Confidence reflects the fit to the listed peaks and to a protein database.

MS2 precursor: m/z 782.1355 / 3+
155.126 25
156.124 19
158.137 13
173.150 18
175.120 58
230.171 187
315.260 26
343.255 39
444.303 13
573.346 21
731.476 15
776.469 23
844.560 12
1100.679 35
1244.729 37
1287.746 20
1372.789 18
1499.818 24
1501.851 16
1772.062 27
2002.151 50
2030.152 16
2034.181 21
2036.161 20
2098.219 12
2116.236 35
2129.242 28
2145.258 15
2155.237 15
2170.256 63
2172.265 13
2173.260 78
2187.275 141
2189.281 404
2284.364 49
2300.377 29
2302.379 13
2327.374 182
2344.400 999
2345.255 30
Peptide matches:
1. [TMT6plex]-LTEQK[TMT6plex]GEQQIQK[TMT6plex]AR (very strong)
Modifications: a TMT 6/10/11-plex tag on the N-terminus, a TMT 6/10/11-plex tag on K5 and a TMT 6/10/11-plex tag on K12
Elemental formula: C93[13C]12H181N26[15N]3O30
Mass error: +0.2 ppm
Share of listed intensity explained: 55%
Backbone bonds with an ion: 8 of 13
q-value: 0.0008
Species: Homo sapiens
Neutral mass: 2343.385 Da
Fragment ions:
y1	175.120
whole tag	230.171
a1	315.260
b1	343.255
b2	444.303
b3	573.346
y4	731.476
precursor-NH3+++	776.469
y5	844.560
y7	1100.679
b7	1244.729
b8	1372.789
y11	1772.062
y13	2002.151
precursor	2344.400

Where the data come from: The sample material stems from Homo sapiens. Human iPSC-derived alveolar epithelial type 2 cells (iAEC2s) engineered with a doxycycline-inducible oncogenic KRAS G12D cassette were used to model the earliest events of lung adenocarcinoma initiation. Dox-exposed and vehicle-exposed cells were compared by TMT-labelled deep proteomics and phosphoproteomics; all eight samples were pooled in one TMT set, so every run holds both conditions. Recorded for this sample: strain: iPSC line with NKX2-1 GFP and SFTPC tdTomato reporters; material: iPSC-derived alveolar epithelial type 2 cells; genotype: doxycycline-inducible KRAS G12D in AAVS1; extract: whole proteome; tmt mix: doxycycline vs vehicle. The sample was digested using trypsin. The instrument used was Q Exactive HF-X. Multiply charged fragments may be listed at their singly charged m/z, since the data were charge-deconvoluted.